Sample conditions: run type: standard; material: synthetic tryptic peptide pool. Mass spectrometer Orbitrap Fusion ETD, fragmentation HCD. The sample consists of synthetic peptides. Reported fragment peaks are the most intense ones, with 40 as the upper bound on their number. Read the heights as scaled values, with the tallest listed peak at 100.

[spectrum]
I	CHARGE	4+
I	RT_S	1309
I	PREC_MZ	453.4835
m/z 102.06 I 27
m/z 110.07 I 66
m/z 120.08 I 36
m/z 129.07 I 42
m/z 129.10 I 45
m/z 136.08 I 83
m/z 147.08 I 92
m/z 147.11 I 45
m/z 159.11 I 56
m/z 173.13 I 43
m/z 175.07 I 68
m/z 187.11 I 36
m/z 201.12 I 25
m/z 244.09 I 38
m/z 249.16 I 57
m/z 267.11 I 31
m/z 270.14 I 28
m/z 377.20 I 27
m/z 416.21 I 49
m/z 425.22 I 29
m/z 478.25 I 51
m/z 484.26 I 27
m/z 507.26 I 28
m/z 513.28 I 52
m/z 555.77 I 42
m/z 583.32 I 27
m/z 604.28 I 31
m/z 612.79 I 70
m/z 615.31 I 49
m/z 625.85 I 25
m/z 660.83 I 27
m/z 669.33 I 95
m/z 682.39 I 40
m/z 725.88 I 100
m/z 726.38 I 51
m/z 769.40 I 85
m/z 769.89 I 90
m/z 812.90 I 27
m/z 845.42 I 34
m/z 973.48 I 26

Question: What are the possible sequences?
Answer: {"VSSSLINHQMVHTTEK": "high, 99%"}

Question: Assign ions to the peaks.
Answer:
- imm. E, 102.06
- imm. H, 110.07
- y1-H2O, 129.10
- int SS-CO, 147.08
- y1, 147.11
- a2, 159.11
- int SL-CO, 173.13
- int SS, 175.07
- b2, 187.11
- int SL, 201.12
- y3, 377.20
- y4, 478.25
- y9(2+), 555.77
- y10-NH3(2+), 604.28
- y10(2+), 612.79
- y5, 615.31
- y11-NH3(2+), 660.83
- y11(2+), 669.33
- y12(2+), 725.88
- y12(2+) isotope, 726.38
- y13(2+), 769.40
- y13(2+) isotope, 769.89
- y14(2+), 812.90
- y7, 845.42
- y8, 973.48

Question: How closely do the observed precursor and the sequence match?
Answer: Calc. m/z 453.4834, error +0.3 ppm.